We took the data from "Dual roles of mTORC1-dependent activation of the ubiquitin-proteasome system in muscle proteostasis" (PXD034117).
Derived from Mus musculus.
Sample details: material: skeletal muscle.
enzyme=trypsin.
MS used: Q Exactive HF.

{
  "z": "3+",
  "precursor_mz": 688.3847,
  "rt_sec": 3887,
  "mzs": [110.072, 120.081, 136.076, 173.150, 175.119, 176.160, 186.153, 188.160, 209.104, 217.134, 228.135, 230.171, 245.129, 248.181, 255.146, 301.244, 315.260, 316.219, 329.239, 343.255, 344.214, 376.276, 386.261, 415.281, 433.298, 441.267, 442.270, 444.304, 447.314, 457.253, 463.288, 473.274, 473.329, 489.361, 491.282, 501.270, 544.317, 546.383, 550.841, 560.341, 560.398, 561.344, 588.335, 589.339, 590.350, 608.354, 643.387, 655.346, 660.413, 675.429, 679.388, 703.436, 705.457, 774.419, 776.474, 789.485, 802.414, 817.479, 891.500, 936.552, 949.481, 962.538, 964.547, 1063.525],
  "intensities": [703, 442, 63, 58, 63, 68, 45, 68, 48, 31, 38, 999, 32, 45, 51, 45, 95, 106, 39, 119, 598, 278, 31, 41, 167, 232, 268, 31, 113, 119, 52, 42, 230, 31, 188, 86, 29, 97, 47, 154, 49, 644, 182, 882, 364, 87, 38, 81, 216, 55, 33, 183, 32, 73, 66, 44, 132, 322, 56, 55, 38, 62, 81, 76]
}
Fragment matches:
| m/z | ion |
|---|---|
| 110.072 | immonium H |
| 120.081 | immonium F |
| 230.171 | cleaved tag |
| 316.219 | a_2 |
| 344.214 | b_2 |
| 376.276 | y_1 |
| 433.298 | y_2 |
| 463.288 | a_3 |
| 473.274 | b_3-H2O |
| 491.282 | b_3 |
| 546.383 | y_3 |
| 590.350 | b_4 |
| 675.429 | y_4 |
| 703.436 | b_5 |
| 776.474 | y_5 |
| 789.485 | a_6 |
| 817.479 | b_6 |
| 891.500 | y_6 |
| 936.552 | a_7 |
| 962.538 | y_7 |
| 964.547 | b_7 |
Call: (tmt)-GGFVLNFHADTELGK(tmt) (confident)
Modified residues: a TMT 6/10/11-plex tag on the N-terminus and a TMT 6/10/11-plex tag on K15 | Chemical formula: C89[13C]8H149N21[15N]2O26 | Precursor mass error: +3.4 ppm | Backbone bonds with an ion: 13 of 14 | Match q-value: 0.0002 | Protein match: Junctophilin-1 (Jph1, Q9ET80) | Residues: 192-206